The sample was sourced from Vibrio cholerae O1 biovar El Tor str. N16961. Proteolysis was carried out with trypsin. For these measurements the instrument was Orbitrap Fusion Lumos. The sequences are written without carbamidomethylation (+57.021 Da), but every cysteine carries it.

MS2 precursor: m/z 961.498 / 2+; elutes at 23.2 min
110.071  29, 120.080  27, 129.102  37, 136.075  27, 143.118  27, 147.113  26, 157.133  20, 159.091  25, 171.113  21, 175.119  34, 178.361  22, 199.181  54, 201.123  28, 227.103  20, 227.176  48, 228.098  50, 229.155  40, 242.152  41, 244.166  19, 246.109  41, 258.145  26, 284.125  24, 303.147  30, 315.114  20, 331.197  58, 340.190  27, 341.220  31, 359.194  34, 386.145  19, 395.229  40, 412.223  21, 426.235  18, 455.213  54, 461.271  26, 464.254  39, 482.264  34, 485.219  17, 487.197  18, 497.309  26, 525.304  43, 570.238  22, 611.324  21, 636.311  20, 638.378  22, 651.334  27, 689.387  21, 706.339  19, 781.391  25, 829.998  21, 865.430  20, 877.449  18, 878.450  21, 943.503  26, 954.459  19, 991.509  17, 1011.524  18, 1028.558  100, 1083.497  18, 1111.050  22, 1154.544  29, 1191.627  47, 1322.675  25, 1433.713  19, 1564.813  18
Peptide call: TSGILQMYPEIDLTVNK
Estimated confidence: 99%
Molecular formula: C85H140N20O28S
Monoisotopic mass: 1920.9867 Da
Observed mass: 1920.981 Da
Order taken from the database: T1-G3, L5-Q6, E10-I11, D12-L13, T14-N16
Interpreted peaks: 1028.56: y9, 331.20: a4, 455.21: int PEID, 228.10: b3-H2O, 1191.63: y10, 246.11: b3, 129.10: y1-H2O, 359.19: b4, 136.08: imm Y, 340.19: int PEI, 258.15: int SGI, 461.27: y4, 147.11: y1, 1322.68: y11, 689.39: y6, 1433.71: y12-NH3, 1011.52: y9-NH3, 991.51: b9